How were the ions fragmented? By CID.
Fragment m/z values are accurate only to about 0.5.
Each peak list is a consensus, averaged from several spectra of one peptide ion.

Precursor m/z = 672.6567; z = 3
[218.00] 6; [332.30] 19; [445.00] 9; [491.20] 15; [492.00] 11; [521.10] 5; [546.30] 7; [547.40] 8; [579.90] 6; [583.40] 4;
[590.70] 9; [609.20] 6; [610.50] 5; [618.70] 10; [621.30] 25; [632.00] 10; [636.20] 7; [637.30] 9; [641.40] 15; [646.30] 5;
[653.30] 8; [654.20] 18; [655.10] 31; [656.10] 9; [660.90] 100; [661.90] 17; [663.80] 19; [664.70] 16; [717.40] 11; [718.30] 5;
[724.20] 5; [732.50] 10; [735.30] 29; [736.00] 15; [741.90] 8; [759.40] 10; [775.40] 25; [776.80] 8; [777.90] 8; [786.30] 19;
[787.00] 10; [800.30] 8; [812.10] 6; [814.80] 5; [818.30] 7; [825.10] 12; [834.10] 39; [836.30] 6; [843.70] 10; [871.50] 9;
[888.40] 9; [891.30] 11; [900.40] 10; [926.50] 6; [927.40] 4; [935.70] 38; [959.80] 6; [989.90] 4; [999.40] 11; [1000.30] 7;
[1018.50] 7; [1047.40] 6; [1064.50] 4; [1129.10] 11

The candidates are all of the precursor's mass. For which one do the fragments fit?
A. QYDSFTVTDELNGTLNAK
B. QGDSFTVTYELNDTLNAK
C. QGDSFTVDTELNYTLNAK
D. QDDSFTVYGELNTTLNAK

QGDSFTVTYELNDTLNAK (B). Count of matched b and y ions: 8 for A, 14 for B, 9 for C and 6 for D.

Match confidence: very high, 99%
Fragment annotation:
  218.00 y2+
  332.30 y3+
  546.30 y5+
  775.40 y7+
  888.40 y8+
  445.00 y8++
  590.70 y10++
  641.40 y11++
  814.80 y14++
  636.20 b6+
  735.30 b7+
  836.30 b8+
  999.40 b9+
  621.30 b11++
  736.00 b13++
  786.30 b14++
  900.40 b16++
  935.70 b17++
  871.50 y8-NH3+
  732.50 y13-H2O++
  818.30 b8-H2O+
  491.20 b9-H2O++
  834.10 b15-H2O++
  926.50 b17-H2O++
  1000.30 b9+ isotope